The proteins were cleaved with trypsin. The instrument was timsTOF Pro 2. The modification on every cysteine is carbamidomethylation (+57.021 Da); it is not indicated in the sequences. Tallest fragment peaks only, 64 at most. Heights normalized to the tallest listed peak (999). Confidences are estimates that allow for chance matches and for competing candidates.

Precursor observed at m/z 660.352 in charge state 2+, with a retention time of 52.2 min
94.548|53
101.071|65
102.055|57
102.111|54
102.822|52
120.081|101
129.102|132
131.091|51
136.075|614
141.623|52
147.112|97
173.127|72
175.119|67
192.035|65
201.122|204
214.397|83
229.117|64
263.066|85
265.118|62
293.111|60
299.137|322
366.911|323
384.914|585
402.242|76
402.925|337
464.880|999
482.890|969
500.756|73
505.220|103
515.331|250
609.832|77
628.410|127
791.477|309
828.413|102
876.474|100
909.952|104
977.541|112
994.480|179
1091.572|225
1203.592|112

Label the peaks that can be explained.
102.055 imm E | 136.075 imm Y | 175.119 y1 | 201.122 a2 | 229.117 b2 | 402.242 y3 | 515.331 y4 | 628.410 y5 | 791.477 y6 | 977.541 y8 | 1091.572 y9 | 1203.592 y10-NH3

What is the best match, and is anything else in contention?
VENGEYIINIR (confidence 0.99)

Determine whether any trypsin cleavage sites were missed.
Missed cleavages: none.

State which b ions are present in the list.
b2.

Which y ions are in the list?
y1, y3, y4, y5, y6, y8 and y9.